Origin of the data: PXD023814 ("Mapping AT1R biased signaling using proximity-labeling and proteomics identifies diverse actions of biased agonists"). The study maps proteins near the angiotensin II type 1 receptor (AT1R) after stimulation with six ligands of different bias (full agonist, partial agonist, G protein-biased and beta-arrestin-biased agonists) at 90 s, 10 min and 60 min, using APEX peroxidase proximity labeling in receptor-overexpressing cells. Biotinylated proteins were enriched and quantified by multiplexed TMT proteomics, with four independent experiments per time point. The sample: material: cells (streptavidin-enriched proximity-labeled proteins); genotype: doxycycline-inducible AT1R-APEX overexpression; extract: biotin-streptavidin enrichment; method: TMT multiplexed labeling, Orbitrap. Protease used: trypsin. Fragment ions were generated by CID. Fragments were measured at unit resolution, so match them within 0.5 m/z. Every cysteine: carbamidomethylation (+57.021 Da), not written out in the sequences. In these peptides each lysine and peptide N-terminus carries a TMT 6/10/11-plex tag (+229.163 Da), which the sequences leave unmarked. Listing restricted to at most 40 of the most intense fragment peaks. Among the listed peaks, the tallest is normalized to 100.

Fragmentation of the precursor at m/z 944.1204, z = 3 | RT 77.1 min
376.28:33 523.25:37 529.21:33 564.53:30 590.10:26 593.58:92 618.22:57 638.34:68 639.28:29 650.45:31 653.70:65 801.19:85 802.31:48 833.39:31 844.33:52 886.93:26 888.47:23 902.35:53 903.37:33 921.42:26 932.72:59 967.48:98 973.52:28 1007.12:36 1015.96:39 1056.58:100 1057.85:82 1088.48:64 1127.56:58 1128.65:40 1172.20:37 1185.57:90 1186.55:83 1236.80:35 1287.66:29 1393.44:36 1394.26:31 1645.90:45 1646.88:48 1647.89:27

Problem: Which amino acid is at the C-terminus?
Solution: Lysine (K)

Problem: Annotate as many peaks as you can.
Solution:
376.28 → y1+
523.25 → y2+
564.53 → b8++
618.22 → b3+
638.34 → y3+
639.28 → y3+ iso1
650.45 → y9++
801.19 → y4+
802.31 → y4+ iso1
844.33 → b5+
902.35 → y5+
903.37 → y5+ iso1
973.52 → y6+
1015.96 → b16++
1056.58 → b7+
1088.48 → y7+
1127.56 → b8+
1128.65 → b8+ iso1
1185.57 → y8+
1186.55 → y8+ iso1
1287.66 → b9+

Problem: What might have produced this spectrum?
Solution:
1) WMAPEVIACDENPDATYDFK	high